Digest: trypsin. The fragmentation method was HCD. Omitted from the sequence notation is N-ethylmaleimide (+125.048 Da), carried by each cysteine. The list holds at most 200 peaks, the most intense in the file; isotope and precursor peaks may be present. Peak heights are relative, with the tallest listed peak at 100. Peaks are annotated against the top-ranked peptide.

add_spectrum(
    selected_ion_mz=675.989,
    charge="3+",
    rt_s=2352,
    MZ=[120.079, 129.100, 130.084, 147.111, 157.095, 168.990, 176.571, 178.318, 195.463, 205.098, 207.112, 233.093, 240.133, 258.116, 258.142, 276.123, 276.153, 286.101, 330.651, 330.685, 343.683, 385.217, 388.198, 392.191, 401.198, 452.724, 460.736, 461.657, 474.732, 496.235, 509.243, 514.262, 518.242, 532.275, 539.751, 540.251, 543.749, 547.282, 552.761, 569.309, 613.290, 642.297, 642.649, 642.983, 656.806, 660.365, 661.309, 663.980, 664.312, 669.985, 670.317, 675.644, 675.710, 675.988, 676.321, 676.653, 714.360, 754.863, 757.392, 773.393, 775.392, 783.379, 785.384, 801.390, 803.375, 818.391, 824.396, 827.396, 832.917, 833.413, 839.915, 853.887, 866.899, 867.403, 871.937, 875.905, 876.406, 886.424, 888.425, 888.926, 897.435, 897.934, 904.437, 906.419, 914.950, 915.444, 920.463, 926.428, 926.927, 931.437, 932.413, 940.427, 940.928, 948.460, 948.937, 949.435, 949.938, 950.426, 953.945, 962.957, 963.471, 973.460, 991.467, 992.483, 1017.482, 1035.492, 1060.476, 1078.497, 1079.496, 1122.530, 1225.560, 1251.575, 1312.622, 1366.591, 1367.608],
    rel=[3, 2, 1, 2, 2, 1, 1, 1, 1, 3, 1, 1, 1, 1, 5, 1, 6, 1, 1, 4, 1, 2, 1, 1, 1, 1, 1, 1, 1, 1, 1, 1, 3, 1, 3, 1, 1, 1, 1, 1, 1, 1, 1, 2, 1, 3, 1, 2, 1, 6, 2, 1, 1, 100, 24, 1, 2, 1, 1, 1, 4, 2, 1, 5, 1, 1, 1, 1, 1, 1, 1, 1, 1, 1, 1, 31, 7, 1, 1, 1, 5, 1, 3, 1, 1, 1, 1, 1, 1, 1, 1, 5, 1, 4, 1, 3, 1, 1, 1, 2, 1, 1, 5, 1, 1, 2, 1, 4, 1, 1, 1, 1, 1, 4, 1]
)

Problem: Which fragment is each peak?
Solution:
120.08 immonium F
129.10 y1-H2O
130.08 y1-NH3
147.11 y1
205.10 a2
233.09 b2
258.14 y2-H2O
276.15 y2
330.69 y5^2
385.22 int. DIR
388.20 y6^2
392.19 b7-H2O^2
401.20 b7^2
452.72 y7^2
474.73 b8^2
496.24 y8^2
509.24 b9-H2O^2
514.26 int. EDIR
518.24 b4
539.75 y9^2
540.25 y9^2 isotope
547.28 y4
552.76 b10-H2O^2
613.29 y10^2
656.81 y11^2
660.37 y5
669.99 prec-H2O^3
670.32 prec-H2O^3 isotope
675.99 prec^3
676.32 prec^3 isotope
676.65 prec^3 2nd isotope
714.36 b6
754.86 y13^2
757.39 y6-H2O
773.39 a7
775.39 y6
783.38 b7-H2O
801.39 b7
818.39 b14^2
824.40 y14-NH3^2
832.92 y14^2
833.41 y14^2 isotope
866.90 b15-H2O^2
867.40 b15-H2O^2 isotope
875.91 b15^2
876.41 b15^2 isotope
886.42 y7-H2O
888.43 y15-H2O^2
888.93 y15-H2O^2 isotope
897.44 y15^2
897.93 y15^2 isotope
904.44 y7
920.46 a8
931.44 b8-NH3
940.43 b16^2
940.93 b16^2 isotope
948.46 b8
953.95 y16-H2O^2
962.96 y16^2
973.46 y8-H2O
991.47 y8
1017.48 b9-H2O
1035.49 b9
1060.48 y9-H2O
1078.50 y9
1079.50 y9 isotope
1122.53 b10
1225.56 y10
1251.58 b11
1312.62 y11
1366.59 b12

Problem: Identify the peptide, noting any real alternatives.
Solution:
#1 TMERPVSFSSEDIRDEK (99%)

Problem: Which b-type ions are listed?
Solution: b2, b4, b6, b7, b8, b9, b10, b11, b12, b14, b15 and b16.

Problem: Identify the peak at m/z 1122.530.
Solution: The peak at m/z 1122.530 is b10: the first 10 residues (TMERPVSFSS), charge 1+.